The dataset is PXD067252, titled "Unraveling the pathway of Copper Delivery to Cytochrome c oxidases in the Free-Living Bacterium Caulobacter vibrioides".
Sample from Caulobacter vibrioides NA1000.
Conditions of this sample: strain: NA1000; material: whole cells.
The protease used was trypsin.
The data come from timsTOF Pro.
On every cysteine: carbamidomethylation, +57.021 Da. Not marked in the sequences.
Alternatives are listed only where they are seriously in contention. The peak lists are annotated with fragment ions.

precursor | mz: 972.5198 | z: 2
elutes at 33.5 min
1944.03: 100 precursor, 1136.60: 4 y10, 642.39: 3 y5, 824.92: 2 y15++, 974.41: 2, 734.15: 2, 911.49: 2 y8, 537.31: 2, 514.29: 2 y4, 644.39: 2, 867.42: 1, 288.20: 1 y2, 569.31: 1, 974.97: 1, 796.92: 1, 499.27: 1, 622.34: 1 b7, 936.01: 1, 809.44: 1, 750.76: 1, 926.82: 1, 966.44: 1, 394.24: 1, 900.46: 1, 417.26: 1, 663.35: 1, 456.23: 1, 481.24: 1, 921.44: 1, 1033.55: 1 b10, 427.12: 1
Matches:
1. VPVGPATWPQGPDKPEIR (confidence 0.90)
Mods: none | Calculated monoisotopic mass: 1943.0265 Da | Bond coverage: 7 of 17 | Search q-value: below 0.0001 | Organism: Caulobacter vibrioides | Order taken from the database: V1-V3, G4-T7, P9-Q10, G11-D13, P15-E16, I17-R18